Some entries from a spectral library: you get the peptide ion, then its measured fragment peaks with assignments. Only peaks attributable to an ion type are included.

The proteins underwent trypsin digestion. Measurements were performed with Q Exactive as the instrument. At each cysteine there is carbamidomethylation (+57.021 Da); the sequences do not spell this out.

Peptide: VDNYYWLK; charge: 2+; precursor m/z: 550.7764
129.102[42] = y1-H2O
130.086[27] = y1-NH3
136.076[100] = imm(Y)
147.113[51] = y1
159.092[30] = imm(W)
187.108[27] = a2
215.104[15] = b2
260.197[23] = y2
329.145[5] = b3
393.140[46] = int. DNY
441.177[27] = int. NYY
446.277[20] = y3
772.398[12] = y5
1001.460[11] = y7
Confidence in the match: 99%

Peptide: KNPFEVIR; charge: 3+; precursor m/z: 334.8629
102.053[12] = imm(E)
120.081[100] = imm(F)
158.093[4] = y1-NH3
175.119[19] = y1
217.134[6] = int. PF-CO
226.119[11] = b2-NH3
245.129[3] = int. PF
271.176[5] = y2-NH3
288.204[20] = y2
323.173[7] = b3-NH3
340.197[3] = b3
387.272[22] = y3
498.299[5] = y4-H2O
516.311[5] = y4
Confidence in the match: 99%

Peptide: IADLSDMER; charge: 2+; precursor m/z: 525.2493
104.053[10] = imm(M)
112.087[5] = imm(R-NH3)
157.133[70] = a2
158.092[8] = y1-NH3
175.118[57] = y1
185.128[32] = b2
201.123[25] = int. LS
229.117[5] = int. DL
233.093[2] = int. ME-CO
261.090[7] = int. ME
287.133[7] = y2-NH3
298.139[3] = int. DLS-H2O
300.155[32] = b3
316.147[2] = int. DLS
418.174[4] = y3-NH3
431.172[4] = int. DLSD
435.202[58] = y3
550.227[11] = y4
637.260[62] = y5
750.341[76] = y6
865.369[100] = y7
936.405[76] = y8
Confidence in the match: 99%